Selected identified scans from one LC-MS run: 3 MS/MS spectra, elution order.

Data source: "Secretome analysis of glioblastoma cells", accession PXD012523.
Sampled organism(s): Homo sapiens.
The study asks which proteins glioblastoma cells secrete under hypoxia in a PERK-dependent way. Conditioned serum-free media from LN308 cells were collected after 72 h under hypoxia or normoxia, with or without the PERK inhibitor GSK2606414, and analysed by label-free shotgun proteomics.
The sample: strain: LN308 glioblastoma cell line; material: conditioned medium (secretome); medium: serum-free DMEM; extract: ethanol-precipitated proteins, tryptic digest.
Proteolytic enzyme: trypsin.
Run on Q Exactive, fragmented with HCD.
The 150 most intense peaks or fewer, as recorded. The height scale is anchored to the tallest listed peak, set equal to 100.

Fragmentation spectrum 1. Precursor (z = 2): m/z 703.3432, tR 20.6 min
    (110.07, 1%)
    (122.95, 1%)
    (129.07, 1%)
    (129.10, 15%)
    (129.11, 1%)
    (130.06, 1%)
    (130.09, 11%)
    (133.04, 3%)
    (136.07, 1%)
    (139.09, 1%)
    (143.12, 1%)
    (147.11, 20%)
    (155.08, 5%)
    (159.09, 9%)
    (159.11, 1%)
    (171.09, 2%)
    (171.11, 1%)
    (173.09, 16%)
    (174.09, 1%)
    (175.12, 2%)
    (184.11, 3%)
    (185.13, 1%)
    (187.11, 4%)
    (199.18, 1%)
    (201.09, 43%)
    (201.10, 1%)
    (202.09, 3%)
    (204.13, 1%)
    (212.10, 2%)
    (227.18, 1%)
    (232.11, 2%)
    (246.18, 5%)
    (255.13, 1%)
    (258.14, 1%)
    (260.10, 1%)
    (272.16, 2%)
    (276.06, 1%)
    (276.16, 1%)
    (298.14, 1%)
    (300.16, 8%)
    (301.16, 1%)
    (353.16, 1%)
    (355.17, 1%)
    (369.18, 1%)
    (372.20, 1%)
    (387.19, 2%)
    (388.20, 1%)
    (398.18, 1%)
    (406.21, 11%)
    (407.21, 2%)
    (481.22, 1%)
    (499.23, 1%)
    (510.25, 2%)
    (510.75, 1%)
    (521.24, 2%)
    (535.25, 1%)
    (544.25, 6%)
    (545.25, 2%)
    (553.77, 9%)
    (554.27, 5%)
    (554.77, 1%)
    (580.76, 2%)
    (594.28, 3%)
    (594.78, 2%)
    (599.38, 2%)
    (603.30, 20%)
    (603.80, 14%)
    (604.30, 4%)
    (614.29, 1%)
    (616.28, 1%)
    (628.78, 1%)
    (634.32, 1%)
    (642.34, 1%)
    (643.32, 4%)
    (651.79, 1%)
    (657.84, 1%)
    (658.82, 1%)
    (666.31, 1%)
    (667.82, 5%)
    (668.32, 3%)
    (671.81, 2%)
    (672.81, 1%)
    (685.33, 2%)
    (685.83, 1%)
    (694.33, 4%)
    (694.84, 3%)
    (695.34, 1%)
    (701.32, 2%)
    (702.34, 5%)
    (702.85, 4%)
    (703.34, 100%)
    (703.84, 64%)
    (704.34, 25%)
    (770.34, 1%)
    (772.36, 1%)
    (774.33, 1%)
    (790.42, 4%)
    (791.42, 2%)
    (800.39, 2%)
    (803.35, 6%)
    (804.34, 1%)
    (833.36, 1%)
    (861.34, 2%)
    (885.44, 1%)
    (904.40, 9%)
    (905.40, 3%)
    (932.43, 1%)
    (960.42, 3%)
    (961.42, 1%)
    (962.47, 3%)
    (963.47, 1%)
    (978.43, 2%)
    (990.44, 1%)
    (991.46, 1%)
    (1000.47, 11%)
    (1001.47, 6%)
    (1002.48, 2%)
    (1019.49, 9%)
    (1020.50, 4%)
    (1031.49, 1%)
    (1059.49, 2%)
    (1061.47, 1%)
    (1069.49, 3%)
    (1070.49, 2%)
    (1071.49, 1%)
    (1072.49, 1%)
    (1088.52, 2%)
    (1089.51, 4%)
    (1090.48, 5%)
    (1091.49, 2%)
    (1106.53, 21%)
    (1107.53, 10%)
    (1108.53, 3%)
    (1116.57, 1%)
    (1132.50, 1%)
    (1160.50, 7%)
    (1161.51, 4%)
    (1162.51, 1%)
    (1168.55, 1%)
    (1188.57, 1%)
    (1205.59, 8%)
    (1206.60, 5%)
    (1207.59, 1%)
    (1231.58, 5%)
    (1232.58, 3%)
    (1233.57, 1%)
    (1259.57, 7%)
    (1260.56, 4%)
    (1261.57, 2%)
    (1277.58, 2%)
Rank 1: AEVSGGDRLDC[Carbamidomethyl]VK
Estimated probability: 99%
Intensity explained: 79%
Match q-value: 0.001
Species: Homo sapiens
Measured neutral mass: 1404.672 Da
Assigned peaks:
129.10 → y(1)-H2O
130.09 → y(1)-NH3
133.04 → imm(C(cam))
147.11 → y(1)
159.11 → VS-CO internal
173.09 → a(2)
174.09 → a(2) isotope
187.11 → VS internal
201.09 → b(2)
202.09 → b(2) isotope
232.11 → C[Carbamidomethyl]V-CO internal
246.18 → y(2)
260.10 → C[Carbamidomethyl]V internal
272.16 → a(3)
276.06 → DC[Carbamidomethyl] internal
300.16 → b(3)
301.16 → b(3) isotope
369.18 → b(4)-H2O
387.19 → b(4)
406.21 → y(3)
407.21 → y(3) isotope
510.25 → y(9) 2+
510.75 → y(9) 2+ isotope
521.24 → y(4)
545.25 → RLDC[Carbamidomethyl] internal
553.77 → y(10) 2+
554.27 → y(10) 2+ isotope
554.77 → y(10) 2+ 2nd isotope
603.30 → y(11) 2+
603.80 → y(11) 2+ isotope
604.30 → y(11) 2+ 2nd isotope
634.32 → y(5)
658.82 → y(12)-H2O 2+
667.82 → y(12) 2+
668.32 → y(12) 2+ isotope
694.33 → precursor-H2O 2+
694.84 → precursor-H2O 2+ isotope
695.34 → precursor-H2O 2+ 2nd isotope
703.34 → precursor 2+
703.84 → precursor 2+ isotope
704.34 → precursor 2+ 2nd isotope
772.36 → b(8)
790.42 → y(6)
791.42 → y(6) isotope
885.44 → b(9)
962.47 → y(8)
963.47 → y(8) isotope
1000.47 → b(10)
1001.47 → b(10) isotope
1002.48 → b(10) 2nd isotope
1019.49 → y(9)
1020.50 → y(9) isotope
1088.52 → y(10)-H2O
1089.51 → y(10)-NH3
1106.53 → y(10)
1107.53 → y(10) isotope
1108.53 → y(10) 2nd isotope
1132.50 → a(11)
1160.50 → b(11)
1161.51 → b(11) isotope
1162.51 → b(11) 2nd isotope
1188.57 → y(11)-NH3
1205.59 → y(11)
1206.60 → y(11) isotope
1207.59 → y(11) 2nd isotope
1231.58 → a(12)
1232.58 → a(12) isotope
1259.57 → b(12)
1260.56 → b(12) isotope
1261.57 → b(12) 2nd isotope

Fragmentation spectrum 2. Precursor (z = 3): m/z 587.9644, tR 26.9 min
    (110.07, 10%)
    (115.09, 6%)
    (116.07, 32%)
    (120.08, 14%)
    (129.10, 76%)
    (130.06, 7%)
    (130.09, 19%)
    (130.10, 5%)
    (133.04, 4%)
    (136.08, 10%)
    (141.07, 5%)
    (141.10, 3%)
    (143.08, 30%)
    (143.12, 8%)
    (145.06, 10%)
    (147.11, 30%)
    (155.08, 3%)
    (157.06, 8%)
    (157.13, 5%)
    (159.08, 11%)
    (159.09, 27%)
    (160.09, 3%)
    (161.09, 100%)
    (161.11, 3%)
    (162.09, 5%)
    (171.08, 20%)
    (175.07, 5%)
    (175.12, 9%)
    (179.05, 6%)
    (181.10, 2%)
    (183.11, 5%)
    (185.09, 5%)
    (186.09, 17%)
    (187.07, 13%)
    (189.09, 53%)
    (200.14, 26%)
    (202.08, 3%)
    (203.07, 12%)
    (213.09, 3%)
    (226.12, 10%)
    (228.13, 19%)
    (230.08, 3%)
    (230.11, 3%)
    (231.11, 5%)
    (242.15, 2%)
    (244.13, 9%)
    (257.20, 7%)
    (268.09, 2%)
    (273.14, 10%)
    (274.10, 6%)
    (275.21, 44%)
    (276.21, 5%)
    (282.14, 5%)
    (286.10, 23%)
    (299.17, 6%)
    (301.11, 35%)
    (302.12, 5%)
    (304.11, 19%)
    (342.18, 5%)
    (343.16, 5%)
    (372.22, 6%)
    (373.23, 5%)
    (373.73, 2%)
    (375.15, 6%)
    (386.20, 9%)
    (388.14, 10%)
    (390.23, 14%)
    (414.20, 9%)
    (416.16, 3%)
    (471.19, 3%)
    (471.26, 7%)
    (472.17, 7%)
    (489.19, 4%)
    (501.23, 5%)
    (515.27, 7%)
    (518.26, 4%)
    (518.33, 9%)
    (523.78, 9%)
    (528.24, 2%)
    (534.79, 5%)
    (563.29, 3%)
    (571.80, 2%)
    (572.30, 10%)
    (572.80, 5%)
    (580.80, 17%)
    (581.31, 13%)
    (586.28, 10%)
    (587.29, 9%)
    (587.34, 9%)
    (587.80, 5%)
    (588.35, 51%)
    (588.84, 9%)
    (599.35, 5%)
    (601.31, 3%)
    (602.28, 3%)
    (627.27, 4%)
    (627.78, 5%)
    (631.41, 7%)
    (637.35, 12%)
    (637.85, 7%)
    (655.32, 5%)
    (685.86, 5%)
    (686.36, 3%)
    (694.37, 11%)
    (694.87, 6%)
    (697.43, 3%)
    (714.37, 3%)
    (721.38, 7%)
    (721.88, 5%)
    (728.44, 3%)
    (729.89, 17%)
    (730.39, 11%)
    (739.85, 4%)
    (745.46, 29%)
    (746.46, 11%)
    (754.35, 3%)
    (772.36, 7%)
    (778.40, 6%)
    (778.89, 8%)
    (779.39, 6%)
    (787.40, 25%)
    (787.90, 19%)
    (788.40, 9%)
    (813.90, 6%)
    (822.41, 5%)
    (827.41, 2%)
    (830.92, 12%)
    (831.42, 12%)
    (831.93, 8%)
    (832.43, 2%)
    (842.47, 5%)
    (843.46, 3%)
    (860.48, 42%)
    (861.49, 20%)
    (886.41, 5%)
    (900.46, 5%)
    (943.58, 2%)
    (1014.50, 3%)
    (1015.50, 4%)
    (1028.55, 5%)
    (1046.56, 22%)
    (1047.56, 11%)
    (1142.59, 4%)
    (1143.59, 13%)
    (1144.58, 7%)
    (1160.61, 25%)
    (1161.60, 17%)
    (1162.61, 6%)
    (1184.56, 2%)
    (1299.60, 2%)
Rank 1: TSDANINWN[Deamidated]NLKDKK
Estimated probability: 98%
Intensity explained: 73%
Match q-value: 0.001
Species: Bos taurus
Measured neutral mass: 1760.871 Da
Assigned peaks:
129.10 → y(1)-H2O
130.09 → y(1)-NH3
130.10 → y(1)-H2O isotope
147.11 → y(1)
159.08 → DA-CO internal
159.09 → imm(W)
160.09 → imm(W) isotope
161.09 → a(2)
162.09 → a(2) isotope
171.08 → b(2)-H2O
175.07 → SD-CO internal
186.09 → AN internal
187.07 → DA internal
189.09 → b(2)
200.14 → NI-CO internal
202.08 → N[Deamidated]N-CO internal
203.07 → SD internal
228.13 → NI internal
230.08 → N[Deamidated]N internal
244.13 → KD internal
257.20 → y(2)-H2O
274.10 → SDA internal
275.21 → y(2)
276.21 → y(2) isotope
286.10 → b(3)-H2O
299.17 → ANI internal
301.11 → DAN internal
302.12 → WN[Deamidated] internal
304.11 → b(3)
342.18 → NIN internal
343.16 → N[Deamidated]NL internal
372.22 → y(3)-H2O
375.15 → b(4)
388.14 → SDAN internal
390.23 → y(3)
414.20 → DANI internal
416.16 → NWN[Deamidated] internal
471.26 → N[Deamidated]NLK internal
472.17 → b(5)-NH3
489.19 → b(5)
515.27 → y(8)-NH3 2+
518.33 → y(4)
523.78 → y(8) 2+
571.80 → y(9)-H2O 2+
572.30 → y(9)-NH3 2+
572.80 → y(9)-NH3 2+ isotope
580.80 → y(9) 2+
581.31 → y(9) 2+ isotope
602.28 → b(6)
631.41 → y(5)
637.35 → y(10) 2+
637.85 → y(10) 2+ isotope
685.86 → y(11)-NH3 2+
686.36 → y(11)-NH3 2+ isotope
694.37 → y(11) 2+
694.87 → y(11) 2+ isotope
721.38 → y(12)-NH3 2+
721.88 → y(12)-NH3 2+ isotope
728.44 → y(6)-NH3
729.89 → y(12) 2+
730.39 → y(12) 2+ isotope
745.46 → y(6)
746.46 → y(6) isotope
778.40 → y(13)-H2O 2+
778.89 → y(13)-NH3 2+
779.39 → y(13)-NH3 2+ isotope
787.40 → y(13) 2+
787.90 → y(13) 2+ isotope
788.40 → y(13) 2+ 2nd isotope
822.41 → y(14)-NH3 2+
830.92 → y(14) 2+
831.42 → y(14) 2+ isotope
831.93 → y(14) 2+ 2nd isotope
832.43 → y(14) 2+ 3rd isotope
842.47 → y(7)-H2O
843.46 → y(7)-NH3
860.48 → y(7)
861.49 → y(7) isotope
1028.55 → y(8)-H2O
1046.56 → y(8)
1047.56 → y(8) isotope
1142.59 → y(9)-H2O
1143.59 → y(9)-NH3
1160.61 → y(9)
1161.60 → y(9) isotope
1162.61 → y(9) 2nd isotope

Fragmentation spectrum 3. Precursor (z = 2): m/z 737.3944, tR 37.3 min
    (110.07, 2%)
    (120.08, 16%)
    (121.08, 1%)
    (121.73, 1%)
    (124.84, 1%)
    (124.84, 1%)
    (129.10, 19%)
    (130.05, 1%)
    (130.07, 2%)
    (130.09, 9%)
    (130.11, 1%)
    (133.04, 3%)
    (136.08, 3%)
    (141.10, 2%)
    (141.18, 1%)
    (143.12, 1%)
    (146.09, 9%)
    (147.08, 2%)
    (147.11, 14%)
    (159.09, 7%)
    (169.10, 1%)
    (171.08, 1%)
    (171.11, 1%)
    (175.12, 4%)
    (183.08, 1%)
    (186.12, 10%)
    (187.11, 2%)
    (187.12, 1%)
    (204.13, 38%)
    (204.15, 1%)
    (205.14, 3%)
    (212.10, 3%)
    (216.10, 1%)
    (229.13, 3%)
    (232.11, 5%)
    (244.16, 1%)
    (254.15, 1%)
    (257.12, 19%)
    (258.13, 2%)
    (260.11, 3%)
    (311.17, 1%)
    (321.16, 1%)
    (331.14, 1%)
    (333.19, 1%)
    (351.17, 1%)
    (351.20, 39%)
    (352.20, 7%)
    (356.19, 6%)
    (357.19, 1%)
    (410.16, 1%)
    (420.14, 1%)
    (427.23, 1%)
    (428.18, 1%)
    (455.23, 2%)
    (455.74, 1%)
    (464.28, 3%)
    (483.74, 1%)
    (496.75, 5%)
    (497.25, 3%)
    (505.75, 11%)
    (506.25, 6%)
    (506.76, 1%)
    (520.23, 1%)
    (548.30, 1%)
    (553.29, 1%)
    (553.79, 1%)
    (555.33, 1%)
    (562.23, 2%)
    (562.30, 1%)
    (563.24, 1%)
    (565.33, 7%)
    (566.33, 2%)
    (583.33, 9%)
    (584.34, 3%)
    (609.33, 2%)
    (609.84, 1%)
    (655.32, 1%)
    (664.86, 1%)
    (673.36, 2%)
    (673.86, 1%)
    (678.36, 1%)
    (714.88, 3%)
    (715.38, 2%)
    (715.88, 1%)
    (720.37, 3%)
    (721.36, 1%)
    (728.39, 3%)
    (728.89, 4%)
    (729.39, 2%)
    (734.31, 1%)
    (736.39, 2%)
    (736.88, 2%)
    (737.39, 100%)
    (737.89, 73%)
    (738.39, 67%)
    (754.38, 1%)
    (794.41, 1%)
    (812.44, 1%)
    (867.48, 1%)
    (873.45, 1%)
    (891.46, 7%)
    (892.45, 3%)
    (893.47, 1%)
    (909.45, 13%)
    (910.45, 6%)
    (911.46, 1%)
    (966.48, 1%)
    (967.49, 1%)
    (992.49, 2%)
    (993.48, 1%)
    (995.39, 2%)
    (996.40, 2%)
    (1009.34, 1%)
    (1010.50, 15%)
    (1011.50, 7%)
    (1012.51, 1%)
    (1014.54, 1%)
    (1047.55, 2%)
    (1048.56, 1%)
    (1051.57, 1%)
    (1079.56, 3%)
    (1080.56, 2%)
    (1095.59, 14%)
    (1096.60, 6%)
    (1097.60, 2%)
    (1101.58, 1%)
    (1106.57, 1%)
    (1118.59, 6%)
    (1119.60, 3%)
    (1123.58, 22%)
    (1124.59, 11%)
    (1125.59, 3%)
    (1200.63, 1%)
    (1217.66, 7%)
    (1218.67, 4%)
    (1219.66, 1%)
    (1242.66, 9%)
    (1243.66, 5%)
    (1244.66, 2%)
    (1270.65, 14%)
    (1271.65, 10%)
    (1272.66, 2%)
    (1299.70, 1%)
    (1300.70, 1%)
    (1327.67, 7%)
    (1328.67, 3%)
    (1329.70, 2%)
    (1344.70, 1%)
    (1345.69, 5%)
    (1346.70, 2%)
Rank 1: [Carbamidomethyl]-AQVARPGGDTIFGK
Estimated probability: 90%
Intensity explained: 87%
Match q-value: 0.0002
Species: Homo sapiens
Measured neutral mass: 1472.774 Da
Assigned peaks:
120.08 → imm(F)
121.08 → imm(F) isotope
129.10 → y(1)-H2O
130.09 → y(1)-NH3
143.12 → VA-CO internal
147.11 → y(1)
171.11 → VA internal
186.12 → y(2)-H2O
187.11 → y(2)-NH3
187.12 → y(2)-H2O isotope
204.13 → y(2)
205.14 → y(2) isotope
212.10 → PGG internal
229.13 → a(2)
257.12 → b(2)
258.13 → b(2) isotope
333.19 → y(3)-H2O
351.20 → y(3)
352.20 → y(3) isotope
356.19 → b(3)
357.19 → b(3) isotope
427.23 → b(4)
428.18 → PGGDT internal
455.23 → b(9) 2+
455.74 → b(9) 2+ isotope
464.28 → y(4)
496.75 → b(10)-H2O 2+
497.25 → b(10)-H2O 2+ isotope
505.75 → b(10) 2+
506.25 → b(10) 2+ isotope
506.76 → b(10) 2+ 2nd isotope
553.29 → b(11)-H2O 2+
553.79 → b(11)-H2O 2+ isotope
555.33 → a(5)
565.33 → y(5)
566.33 → y(5) isotope
583.33 → b(5)
584.34 → b(5) isotope
609.33 → y(12) 2+
609.84 → y(12) 2+ isotope
664.86 → y(13)-NH3 2+
673.36 → y(13) 2+
673.86 → y(13) 2+ isotope
720.37 → b(7)-NH3
728.39 → precursor-H2O 2+
728.89 → precursor-NH3 2+
729.39 → precursor-NH3 2+ isotope
737.39 → precursor 2+
737.89 → precursor 2+ isotope
738.39 → precursor 2+ 2nd isotope
873.45 → y(9)-H2O
891.46 → y(9)
892.45 → y(9) isotope
909.45 → b(9)
910.45 → b(9) isotope
911.46 → b(9) 2nd isotope
992.49 → b(10)-H2O
1010.50 → b(10)
1011.50 → b(10) isotope
1012.51 → b(10) 2nd isotope
1047.55 → y(10)
1048.56 → y(10) isotope
1095.59 → a(11)
1096.60 → a(11) isotope
1097.60 → a(11) 2nd isotope
1118.59 → y(11)
1119.60 → y(11) isotope
1123.58 → b(11)
1124.59 → b(11) isotope
1125.59 → b(11) 2nd isotope
1200.63 → y(12)-NH3
1217.66 → y(12)
1218.67 → y(12) isotope
1242.66 → a(12)
1243.66 → a(12) isotope
1244.66 → a(12) 2nd isotope
1270.65 → b(12)
1271.65 → b(12) isotope
1272.66 → b(12) 2nd isotope
1327.67 → b(13)
1328.67 → b(13) isotope